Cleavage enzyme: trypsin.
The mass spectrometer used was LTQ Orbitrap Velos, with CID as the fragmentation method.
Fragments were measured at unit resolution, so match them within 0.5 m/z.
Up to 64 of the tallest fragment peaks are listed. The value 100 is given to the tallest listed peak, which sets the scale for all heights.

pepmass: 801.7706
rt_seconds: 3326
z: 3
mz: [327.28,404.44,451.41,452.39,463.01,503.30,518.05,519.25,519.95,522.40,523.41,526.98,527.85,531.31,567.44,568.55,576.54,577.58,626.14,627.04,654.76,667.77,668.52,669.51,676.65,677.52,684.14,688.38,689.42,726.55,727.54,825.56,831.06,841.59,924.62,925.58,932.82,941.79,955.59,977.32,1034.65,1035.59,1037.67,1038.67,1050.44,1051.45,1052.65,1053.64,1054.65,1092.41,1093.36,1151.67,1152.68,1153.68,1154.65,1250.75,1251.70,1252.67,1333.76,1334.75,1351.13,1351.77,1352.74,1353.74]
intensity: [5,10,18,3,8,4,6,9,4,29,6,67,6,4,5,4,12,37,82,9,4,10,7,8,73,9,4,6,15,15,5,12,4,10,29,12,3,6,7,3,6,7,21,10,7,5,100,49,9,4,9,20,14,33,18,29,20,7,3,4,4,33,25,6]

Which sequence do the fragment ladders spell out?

With m/z 801.7706 and charge 3+, the precursor has a neutral mass of 2402.290 Da.

y ladder from the C-terminus, baseline water + proton = 19.018:
y1 451.41: +432.39 = K(+304.21)
y2 522.40: +70.99 = A
y3 669.51: +147.11 = F
y4 726.55: +57.04 = G
y5 841.59: +115.04 = D
y6 955.59: +114.00 = N
y7 1052.65: +97.06 = P
y8 1153.68: +101.03 = T
Step from the last y ion to MH+: 1249.62 = a gap (residues unknown)

b ladder, read from the N-terminal end, beginning with a proton (1.007):
b1 404.44: +403.43 = V with the terminal +304.21
b2 567.44: +163.00 = Y
b4 825.56: +258.12 = maybe E + E
b5 924.62: +99.06 = V
b6 1037.67: +113.05 = L/I
b7 1151.67: +114.00 = N
b8 1250.75: +99.08 = V
b9 1351.77: +101.02 = T

Together the steps give (+304.21)-VY(258.12 Da)VLNVTPNDGFAK(+304.21), with each open stretch written as its mass. L is written for L/I.

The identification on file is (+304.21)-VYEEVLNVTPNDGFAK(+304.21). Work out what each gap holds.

EE weighs 258.085, for the gap of 258.12.
The whole peptide comes to 2402.294 Da, against 2402.290 measured.

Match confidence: 0.99
Annotated peaks: y1 (451.41), y2 (522.40), y3 (669.51), y4 (726.55), y5 (841.59), y6 (955.59), y7 (1052.65), y7++ (526.98), y8 (1153.68), y8++ (577.58), y10++ (684.14), b1 (404.44), b2 (567.44), b4 (825.56), b5 (924.62), b5++ (463.01), b6 (1037.67), b7 (1151.67), b7++ (576.54), b8 (1250.75), b8++ (626.14), b9 (1351.77), b9++ (676.65), b14++ (941.79), y7-H2O (1034.65), y7-NH3 (1035.59), b9-H2O (1333.76), b9-NH3 (1334.75), y1 iso1 (452.39), y2 iso1 (523.41), y4 iso1 (727.54), b5 iso1 (925.58), b6 iso1 (1038.67), y7 iso1 (1053.64), b7 iso1 (1152.68), y8 iso1 (1154.65), b8 iso1 (1251.70), b9 iso1 (1352.74)